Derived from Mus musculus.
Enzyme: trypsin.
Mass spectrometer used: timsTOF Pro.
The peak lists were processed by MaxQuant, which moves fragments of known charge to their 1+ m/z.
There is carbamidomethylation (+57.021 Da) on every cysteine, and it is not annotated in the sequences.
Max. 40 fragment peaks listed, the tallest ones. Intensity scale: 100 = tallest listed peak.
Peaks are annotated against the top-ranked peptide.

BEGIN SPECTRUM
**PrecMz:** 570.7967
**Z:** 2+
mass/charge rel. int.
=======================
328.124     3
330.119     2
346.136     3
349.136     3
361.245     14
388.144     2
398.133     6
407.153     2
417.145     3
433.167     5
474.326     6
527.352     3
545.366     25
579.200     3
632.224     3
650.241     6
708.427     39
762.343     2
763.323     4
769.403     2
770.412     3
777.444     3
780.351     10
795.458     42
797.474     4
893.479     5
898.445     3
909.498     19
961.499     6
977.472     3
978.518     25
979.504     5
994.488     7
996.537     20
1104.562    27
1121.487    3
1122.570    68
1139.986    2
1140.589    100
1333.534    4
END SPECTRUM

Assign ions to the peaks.
361.25 y2 +K[hydroxyisobutyryl]K, 474.33 y3 +I, 545.37 y4 +A, 708.43 y5 +Y, 795.46 y6 +S, 909.50 y7 +N, 996.54 y8 +S, 346.14 b4, 433.17 b5 +S, 780.35 b8 +YAI, 994.49 b9 +K[hydroxyisobutyryl], 527.35 y4-H2O, 777.44 y6-H2O, 978.52 y8-H2O, 979.50 y8-NH3, 328.12 b4-H2O, 579.20 b6-NH3, 650.24 b7-NH3, 762.34 b8-H2O, 763.32 b8-NH3, 1140.59 parent

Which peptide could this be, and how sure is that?
GSSNSYAIK[hydroxyisobutyryl]K (90%)

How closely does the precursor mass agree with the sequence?
The expected m/z is 570.7984, making the error -3.0 ppm.